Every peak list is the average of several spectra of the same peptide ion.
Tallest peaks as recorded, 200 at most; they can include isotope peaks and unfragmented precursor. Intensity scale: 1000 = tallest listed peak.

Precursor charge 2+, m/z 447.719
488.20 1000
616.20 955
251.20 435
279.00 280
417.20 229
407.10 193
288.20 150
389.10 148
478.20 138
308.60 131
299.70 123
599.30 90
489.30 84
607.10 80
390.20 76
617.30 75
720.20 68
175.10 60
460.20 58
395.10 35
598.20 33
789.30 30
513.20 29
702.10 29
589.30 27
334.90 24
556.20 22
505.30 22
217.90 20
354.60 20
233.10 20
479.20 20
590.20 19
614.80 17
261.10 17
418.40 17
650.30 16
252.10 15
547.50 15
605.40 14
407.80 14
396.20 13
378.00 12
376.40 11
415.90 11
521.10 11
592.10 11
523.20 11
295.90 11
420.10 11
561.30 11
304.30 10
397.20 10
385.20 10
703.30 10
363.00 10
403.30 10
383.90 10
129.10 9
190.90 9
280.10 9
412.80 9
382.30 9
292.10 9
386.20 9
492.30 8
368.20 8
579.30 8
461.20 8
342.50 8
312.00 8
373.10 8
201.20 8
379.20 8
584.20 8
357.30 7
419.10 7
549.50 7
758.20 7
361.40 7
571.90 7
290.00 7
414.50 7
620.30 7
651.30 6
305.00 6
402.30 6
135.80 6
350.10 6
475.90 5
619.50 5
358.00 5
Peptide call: DYQAELR 0.99
Chemical formula: C38H59N11O14
Calculated monoisotopic mass: 893.4243 Da
Share of listed intensity explained: 84%
Backbone bonds with an ion: 5 of 6
Protein: Uncharacterized protein YggN (yggN, P0ADS9)
Residues: 75-81
Protein's organism: Escherichia coli
Peak assignments:
mz,ion
175.10,y1
251.20,a2
279.00,b2
288.20,y2
299.70,y5-18^2
308.60,y5^2
389.10,b3-18
407.10,b3
417.20,y3
418.40,y3+i
460.20,b4-18
461.20,b4-18+i
478.20,b4
479.20,b4+i
488.20,y4
489.30,y4+i
589.30,b5-18
598.20,y5-18
599.30,y5-17
607.10,b5
616.20,y5
617.30,y5+i
702.10,b6-18
720.20,b6

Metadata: Origin (species): Escherichia coli. The fragments were produced by CID. Fragment tolerance: 0.5 m/z.